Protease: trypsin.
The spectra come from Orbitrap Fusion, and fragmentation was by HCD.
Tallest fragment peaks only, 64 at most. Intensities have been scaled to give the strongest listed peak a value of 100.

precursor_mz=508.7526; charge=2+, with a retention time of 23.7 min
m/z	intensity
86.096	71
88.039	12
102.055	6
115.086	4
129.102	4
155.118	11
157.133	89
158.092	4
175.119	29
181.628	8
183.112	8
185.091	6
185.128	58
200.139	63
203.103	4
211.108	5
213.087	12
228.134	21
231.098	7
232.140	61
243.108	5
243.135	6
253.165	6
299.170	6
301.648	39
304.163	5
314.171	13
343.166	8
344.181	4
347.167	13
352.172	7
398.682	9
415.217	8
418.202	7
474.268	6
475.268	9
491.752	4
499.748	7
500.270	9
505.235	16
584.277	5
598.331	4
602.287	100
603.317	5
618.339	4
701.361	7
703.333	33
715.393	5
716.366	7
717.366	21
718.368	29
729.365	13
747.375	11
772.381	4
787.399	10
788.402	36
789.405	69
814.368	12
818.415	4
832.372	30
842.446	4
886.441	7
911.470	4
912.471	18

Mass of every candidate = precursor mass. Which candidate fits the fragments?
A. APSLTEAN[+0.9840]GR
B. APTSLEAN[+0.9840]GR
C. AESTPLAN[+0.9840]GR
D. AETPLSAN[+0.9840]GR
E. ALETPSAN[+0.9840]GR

E

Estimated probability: 0.99
Peak identities: Imm-L/I (86.096), Imm-E (102.055), a2 (157.133), y1-NH3 (158.092), y1 (175.119), internal-PS (185.091), b2 (185.128), internal-ET-CO (203.103), internal-ET-H2O (213.087), internal-ET (231.098), y2 (232.140), internal-LE (243.135), y6 2+ (301.648), b3 (314.171), y7-H2O 2+ (343.166), internal-LET (344.181), y3 (347.167), y7 2+ (352.172), b4 (415.217), y4 (418.202), precursor-H2O 2+ (499.748), y5 (505.235), y6-H2O (584.277), y6 (602.287), y7 (703.333), y8-H2O (814.368), y8 (832.372)